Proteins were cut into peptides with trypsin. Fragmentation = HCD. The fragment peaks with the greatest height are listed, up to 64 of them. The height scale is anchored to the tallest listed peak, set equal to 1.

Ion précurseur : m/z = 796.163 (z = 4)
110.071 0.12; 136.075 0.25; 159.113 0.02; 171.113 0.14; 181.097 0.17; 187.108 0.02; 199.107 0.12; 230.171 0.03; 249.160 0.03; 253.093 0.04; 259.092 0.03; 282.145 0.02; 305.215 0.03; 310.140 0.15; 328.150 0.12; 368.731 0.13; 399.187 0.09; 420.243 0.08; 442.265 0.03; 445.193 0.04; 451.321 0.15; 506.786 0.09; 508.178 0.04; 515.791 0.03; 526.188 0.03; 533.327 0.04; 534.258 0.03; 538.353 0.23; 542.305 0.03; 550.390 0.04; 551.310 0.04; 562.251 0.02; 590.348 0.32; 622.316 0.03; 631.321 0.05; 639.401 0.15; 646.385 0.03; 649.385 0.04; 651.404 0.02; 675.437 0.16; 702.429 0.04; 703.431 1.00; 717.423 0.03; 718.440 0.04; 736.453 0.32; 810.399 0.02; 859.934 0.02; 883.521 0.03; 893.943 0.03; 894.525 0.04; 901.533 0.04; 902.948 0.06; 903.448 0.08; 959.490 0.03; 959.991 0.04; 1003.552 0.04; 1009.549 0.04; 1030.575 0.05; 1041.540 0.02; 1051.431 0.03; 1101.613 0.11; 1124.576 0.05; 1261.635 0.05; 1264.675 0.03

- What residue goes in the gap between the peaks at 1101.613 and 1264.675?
  The interval measures 163.062 and matches tyrosine (Y), residue mass 163.063.

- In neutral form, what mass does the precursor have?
  3180.623 Da = 4 × (m/z − 1.00728).

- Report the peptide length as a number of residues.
  It contains 24 residues.

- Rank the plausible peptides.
  (+304.21)-DLGLPTEAYISVEEVHDDGTPTSK(+304.21)
Confidence: very strong, 99%
Next best: n/a

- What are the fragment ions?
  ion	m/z
b4	703.431
b3	590.348
y4	736.453
imm(Y)	136.075
y2	538.353
internal PT-H2O	181.097
a4	675.437
internal PTE-H2O	310.140
y3	639.401
y1	451.321
internal LG	171.113
y4²⁺	368.731
imm(H)	110.071
internal PT	199.107
internal PTE	328.150
b8	1101.613
internal PTEA	399.187
y14²⁺ 13C	903.448
b1	420.243
y14²⁺	902.948
y9²⁺	631.321
y8	1124.576
b7	1030.575
y9	1261.635
b2	533.327
y15²⁺ 13C	959.991
y6	894.525
y4-H2O	718.440
internal SVEE	445.193
y7	1009.549
internal HD	253.093
b6	901.533
b9	1264.675
b6-H2O	883.521
y15²⁺	959.490
y14-H2O²⁺	893.943
intact tag	305.215
y9-H2O²⁺	622.316
internal EE	259.092
internal SV	187.108
internal PTEAY	562.251
internal SV-CO	159.113

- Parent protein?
  26S proteasome non-ATPase regulatory subunit 7 (PSMD7, P51665), residues 130 to 153.

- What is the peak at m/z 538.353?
  The ion at m/z 538.353 is y2, corresponding to the last 2 residues (SK), charge 1+.